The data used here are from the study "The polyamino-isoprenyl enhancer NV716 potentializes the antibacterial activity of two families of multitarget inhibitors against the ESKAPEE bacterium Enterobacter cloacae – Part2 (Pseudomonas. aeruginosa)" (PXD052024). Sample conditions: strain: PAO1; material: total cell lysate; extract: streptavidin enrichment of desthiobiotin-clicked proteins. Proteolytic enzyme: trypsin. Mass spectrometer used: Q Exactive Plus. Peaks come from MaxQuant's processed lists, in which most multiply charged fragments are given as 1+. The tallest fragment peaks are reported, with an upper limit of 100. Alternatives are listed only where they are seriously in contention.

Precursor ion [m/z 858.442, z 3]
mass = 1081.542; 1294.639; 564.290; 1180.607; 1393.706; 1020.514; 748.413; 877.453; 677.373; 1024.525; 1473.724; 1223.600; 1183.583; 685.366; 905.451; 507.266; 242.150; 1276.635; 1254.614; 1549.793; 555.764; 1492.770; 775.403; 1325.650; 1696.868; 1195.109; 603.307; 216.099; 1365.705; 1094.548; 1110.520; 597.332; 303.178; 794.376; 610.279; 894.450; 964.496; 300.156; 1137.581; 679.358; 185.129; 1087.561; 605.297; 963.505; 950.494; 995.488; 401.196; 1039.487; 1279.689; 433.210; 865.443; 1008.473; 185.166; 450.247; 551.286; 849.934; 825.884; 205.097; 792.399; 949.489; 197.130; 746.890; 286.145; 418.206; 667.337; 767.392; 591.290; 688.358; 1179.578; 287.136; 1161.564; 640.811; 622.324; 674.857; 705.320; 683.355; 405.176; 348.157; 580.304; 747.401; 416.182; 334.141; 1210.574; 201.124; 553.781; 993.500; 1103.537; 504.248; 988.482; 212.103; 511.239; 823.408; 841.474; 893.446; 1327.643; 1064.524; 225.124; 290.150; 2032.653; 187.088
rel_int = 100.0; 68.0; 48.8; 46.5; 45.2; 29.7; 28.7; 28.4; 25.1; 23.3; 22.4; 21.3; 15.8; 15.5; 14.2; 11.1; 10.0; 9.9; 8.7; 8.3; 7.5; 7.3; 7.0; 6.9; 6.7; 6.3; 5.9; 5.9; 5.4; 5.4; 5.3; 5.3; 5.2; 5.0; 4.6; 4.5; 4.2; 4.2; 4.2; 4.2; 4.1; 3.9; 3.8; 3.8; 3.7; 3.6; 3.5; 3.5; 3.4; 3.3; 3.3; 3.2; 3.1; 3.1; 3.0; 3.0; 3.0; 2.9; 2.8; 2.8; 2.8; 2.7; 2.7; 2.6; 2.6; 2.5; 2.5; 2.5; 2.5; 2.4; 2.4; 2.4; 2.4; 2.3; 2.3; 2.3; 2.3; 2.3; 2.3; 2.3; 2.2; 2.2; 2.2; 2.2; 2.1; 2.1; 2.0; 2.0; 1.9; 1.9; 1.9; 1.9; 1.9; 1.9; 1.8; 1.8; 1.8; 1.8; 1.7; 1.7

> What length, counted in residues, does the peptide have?
The peptide is 27 residues long.

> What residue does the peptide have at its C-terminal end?
Arginine, i.e. R.

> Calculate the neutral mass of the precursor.
2572.304 Da, found by subtracting 1.00728 from the m/z and multiplying the difference by 3.

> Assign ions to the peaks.
ion	m/z
b2	185.129
int(GF)	205.097
int(AGS)	216.099
int(AIG)	242.150
b3	300.156
y3	303.178
int(GFE)	334.141
int(FEA)	348.157
b4	401.196
int(GFEA)	405.176
int(VGFE)	433.210
y4	450.247
y10-NH3²⁺	504.248
y5	507.266
y6	564.290
b13-H2O²⁺	603.307
y7	677.373
b7	685.366
b15-H2O²⁺	688.358
b16²⁺	746.890
y8	748.413
b17²⁺	775.403
y9	877.453
b10	950.494
y10	1024.525
y11-NH3	1064.524
y11	1081.542
b12	1094.548
y24²⁺	1137.581
y12	1180.607
y25²⁺	1195.109
b13	1223.600
b14-H2O	1276.635
y13	1279.689
b14	1294.639
a15	1365.705
b15	1393.706
b16	1492.770
b17	1549.793
b18	1696.868

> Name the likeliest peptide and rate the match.
* AIDTGARPPAGSEAVVGFEAIGGFGAR 99%

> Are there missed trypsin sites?
The peptide contains none.

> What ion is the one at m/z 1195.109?
The ion y25²⁺ accounts for m/z 1195.109: the last 25 residues (DTGARPPAGSEAVVGFEAIGGFGAR), charge 2+.

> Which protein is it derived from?
Immune protein Tsi7 (tsi7, Q9I732), residues 141 to 167.

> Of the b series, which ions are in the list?
b2, b3, b4, b7, b10, b12, b13, b14, b15, b16, b17 and b18.